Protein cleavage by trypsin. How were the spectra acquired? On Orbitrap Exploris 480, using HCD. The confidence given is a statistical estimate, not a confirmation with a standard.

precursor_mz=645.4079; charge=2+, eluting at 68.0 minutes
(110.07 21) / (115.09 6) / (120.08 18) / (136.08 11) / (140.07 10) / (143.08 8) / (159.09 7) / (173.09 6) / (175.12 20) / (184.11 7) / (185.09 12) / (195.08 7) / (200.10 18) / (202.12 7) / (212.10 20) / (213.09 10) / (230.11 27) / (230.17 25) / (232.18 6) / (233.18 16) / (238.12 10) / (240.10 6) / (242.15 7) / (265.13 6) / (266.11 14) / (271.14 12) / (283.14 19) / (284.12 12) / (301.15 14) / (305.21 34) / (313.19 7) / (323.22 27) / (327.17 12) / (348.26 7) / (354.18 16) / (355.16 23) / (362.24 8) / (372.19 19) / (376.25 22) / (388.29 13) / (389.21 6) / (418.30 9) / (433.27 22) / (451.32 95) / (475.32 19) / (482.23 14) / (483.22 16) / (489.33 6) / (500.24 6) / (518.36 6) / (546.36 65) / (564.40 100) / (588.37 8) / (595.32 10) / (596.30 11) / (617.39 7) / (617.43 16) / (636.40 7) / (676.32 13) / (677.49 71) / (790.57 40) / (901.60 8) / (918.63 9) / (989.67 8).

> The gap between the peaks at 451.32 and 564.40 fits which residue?
Delta = 113.08; match: leucine or isoleucine (L/I) (residue mass 113.08).

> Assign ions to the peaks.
[(451.32, "y(1)"), (564.40, "y(2)"), (677.49, "y(3)"), (790.57, "y(4)"), (918.63, "y(5)"), (989.67, "y(6)"), (230.11, "b(2)"), (301.15, "b(3)"), (372.19, "b(4)"), (500.24, "b(5)"), (901.60, "y(5)-NH3"), (212.10, "b(2)-H2O"), (213.09, "b(2)-NH3"), (283.14, "b(3)-H2O"), (284.12, "b(3)-NH3"), (354.18, "b(4)-H2O"), (355.16, "b(4)-NH3"), (482.23, "b(5)-H2O"), (483.22, "b(5)-NH3"), (595.32, "b(6)-H2O"), (596.30, "b(6)-NH3"), (202.12, "a(2)"), (636.40, "parent-H2O^2+"), (115.09, "AA-CO internal"), (143.08, "AA internal"), (173.09, "TA internal"), (200.10, "AQ internal"), (242.15, "QL internal"), (271.14, "AAQ internal"), (313.19, "AQL internal"), (305.21, "tag ion")]

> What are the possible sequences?
* QTAAQLILK[+304.2071] [99%]

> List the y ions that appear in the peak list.
y1, y2, y3, y4, y5 and y6.

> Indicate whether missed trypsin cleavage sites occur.
Zero missed sites.

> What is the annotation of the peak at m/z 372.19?
That's b(4) at m/z 372.19, in other words the first 4 residues (QTAA), charge 1+.

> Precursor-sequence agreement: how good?
The expected m/z is 645.4092, making the error -2.1 ppm.